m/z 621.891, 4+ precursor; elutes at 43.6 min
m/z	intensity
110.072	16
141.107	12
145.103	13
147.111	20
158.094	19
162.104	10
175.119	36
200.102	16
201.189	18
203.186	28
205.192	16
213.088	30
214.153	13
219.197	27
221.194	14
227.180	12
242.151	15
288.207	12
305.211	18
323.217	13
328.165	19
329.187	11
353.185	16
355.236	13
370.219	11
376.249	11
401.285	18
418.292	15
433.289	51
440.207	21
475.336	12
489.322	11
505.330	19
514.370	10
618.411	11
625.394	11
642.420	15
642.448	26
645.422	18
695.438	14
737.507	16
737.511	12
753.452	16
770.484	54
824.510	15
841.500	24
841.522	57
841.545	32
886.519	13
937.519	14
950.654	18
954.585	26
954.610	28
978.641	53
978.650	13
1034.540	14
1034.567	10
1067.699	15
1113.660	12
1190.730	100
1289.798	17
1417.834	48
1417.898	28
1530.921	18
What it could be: {"[+304.2054]-K[+304.2054]QLPDVQLLAQQLLLR": 0.99}
Formula: C99[13C]14H198N30[15N]2O29 | Explained intensity: 40% | Bonds covered: 14 of 15 | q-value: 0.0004 | Protein's organism: Mus musculus | Precursor neutral mass: 2483.535 Da
Fragment assignments:
110.072	16	?
141.107	12	?
145.103	13	?
147.111	20	?
158.094	19	y1-NH3+
162.104	10	?
175.119	36	y1+
200.102	16	?
201.189	18	?
203.186	28	?
205.192	16	?
213.088	30	?
214.153	13	?
219.197	27	?
221.194	14	?
227.180	12	?
242.151	15	?
288.207	12	y2+
305.211	18	cleaved tag
323.217	13	?
328.165	19	?
329.187	11	?
353.185	16	?
355.236	13	?
370.219	11	?
376.249	11	?
401.285	18	y3+
418.292	15	?
433.289	51	b2++
440.207	21	?
475.336	12	?
489.322	11	?
505.330	19	?
514.370	10	y4+
618.411	11	?
625.394	11	y5-NH3+
642.420	15	y5+
642.448	26	?
645.422	18	?
695.438	14	?
737.507	16	?
737.511	12	b1+
753.452	16	y6-NH3+
770.484	54	y6+
824.510	15	?
841.500	24	?
841.522	57	y7+
841.545	32	?
886.519	13	?
937.519	14	?
950.654	18	a3+
954.585	26	?
954.610	28	y8+
978.641	53	?
978.650	13	b3+
1034.540	14	?
1034.567	10	?
1067.699	15	y9+
1113.660	12	?
1190.730	100	b5+
1289.798	17	b6+
1417.834	48	?
1417.898	28	?
1530.921	18	b8+

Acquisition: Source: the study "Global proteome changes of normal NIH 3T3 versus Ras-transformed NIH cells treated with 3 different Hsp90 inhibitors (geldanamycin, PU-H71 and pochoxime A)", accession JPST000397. The biological source of the sample is Mus musculus. Conditions of this sample: material: cultured fibroblast cells; time: 24 h treatment; medium: DMEM with 10% fetal bovine serum; mixed in run: normal NIH-3T3 and Ras-transformed NIH-3T3 cells treated with vehicle (DMSO), geldanamycin, PU-H71 or pochoxime A. The digestion used trypsin. MS instrument: TripleTOF 5600.